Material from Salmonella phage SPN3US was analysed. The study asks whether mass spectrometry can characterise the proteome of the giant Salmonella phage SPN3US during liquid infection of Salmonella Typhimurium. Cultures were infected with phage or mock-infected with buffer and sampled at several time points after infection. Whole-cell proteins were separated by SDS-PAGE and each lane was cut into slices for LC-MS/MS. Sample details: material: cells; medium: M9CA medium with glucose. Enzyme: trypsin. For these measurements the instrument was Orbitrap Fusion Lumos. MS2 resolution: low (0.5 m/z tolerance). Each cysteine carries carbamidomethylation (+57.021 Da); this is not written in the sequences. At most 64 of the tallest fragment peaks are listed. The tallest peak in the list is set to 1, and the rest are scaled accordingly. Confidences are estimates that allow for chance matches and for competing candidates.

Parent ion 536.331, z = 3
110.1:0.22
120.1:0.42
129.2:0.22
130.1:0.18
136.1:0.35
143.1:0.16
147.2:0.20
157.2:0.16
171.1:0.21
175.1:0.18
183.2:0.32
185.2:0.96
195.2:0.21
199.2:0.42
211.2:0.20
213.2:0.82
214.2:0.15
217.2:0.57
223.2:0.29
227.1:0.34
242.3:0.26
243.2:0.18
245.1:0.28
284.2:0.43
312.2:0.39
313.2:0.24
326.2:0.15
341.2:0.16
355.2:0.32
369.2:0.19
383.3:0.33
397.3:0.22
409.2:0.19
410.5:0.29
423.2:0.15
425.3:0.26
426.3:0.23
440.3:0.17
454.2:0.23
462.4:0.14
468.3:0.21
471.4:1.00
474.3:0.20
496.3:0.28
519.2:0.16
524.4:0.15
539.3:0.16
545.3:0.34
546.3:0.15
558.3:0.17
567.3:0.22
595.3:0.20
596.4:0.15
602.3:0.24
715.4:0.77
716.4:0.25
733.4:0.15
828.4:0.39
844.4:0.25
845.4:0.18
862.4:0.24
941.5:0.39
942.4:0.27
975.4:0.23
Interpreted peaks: {"147.2": "y1 +K", "474.3": "y4 +ALE(+14.02)", "545.3": "y5 +A", "715.4": "y7 +GI", "844.4": "y8 +E", "423.2": "y8^2", "941.5": "y9 +P", "471.4": "y9^2", "312.2": "b3 +VLV", "425.3": "b4 +L", "524.4": "b5 +V", "595.3": "b6 +A", "558.3": "b12-18^2", "185.2": "a2", "284.2": "a3", "397.3": "a4", "496.3": "a5", "213.2": "b2 or b4^2", "567.3": "b12^2 or a6", "546.3": "y5 iso1", "716.4": "y7 iso1", "845.4": "y8 iso1", "942.4": "y9 iso1"}
Candidate: VLVLVAAPEGIAALE(+14.02)K
Probability: 0.85
Other candidates: something else (0.15)
Elemental formula: C75H131N17O21; Theoretical neutral mass: 1605.9705 Da; Precursor neutral mass: 1605.971 Da; Residues the ladder does not order: V1-V3, G10-I11, A13-E15